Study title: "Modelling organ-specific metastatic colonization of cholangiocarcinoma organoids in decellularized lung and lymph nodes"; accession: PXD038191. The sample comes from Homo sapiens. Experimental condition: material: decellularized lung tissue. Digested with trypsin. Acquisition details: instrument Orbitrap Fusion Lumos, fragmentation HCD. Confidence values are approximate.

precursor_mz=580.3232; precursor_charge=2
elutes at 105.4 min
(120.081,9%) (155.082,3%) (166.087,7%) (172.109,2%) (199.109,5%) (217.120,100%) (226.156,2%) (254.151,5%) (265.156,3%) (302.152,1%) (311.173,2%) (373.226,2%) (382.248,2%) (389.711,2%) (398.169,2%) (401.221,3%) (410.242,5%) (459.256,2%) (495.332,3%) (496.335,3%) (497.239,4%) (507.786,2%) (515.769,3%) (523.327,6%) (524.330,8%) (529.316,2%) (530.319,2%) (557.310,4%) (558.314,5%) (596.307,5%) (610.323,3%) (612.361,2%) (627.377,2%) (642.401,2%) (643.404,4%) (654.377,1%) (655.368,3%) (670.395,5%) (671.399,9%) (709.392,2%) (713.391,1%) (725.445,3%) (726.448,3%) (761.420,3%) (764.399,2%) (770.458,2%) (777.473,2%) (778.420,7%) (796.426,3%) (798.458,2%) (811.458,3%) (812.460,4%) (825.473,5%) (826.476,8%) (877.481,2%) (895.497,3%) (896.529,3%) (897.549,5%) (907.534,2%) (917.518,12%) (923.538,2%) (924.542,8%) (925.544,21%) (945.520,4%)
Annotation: 166.087 -> y1, 265.156 -> y2, 610.323 -> b6, 709.392 -> b7, 796.426 -> b8, 895.497 -> b9, 778.420 -> b8-H2O, 877.481 -> b9-H2O, 120.081 -> imm F
Possible peptides:
  IPGDQVVSVVF	0.80
Precursor neutral mass: 1158.632 Da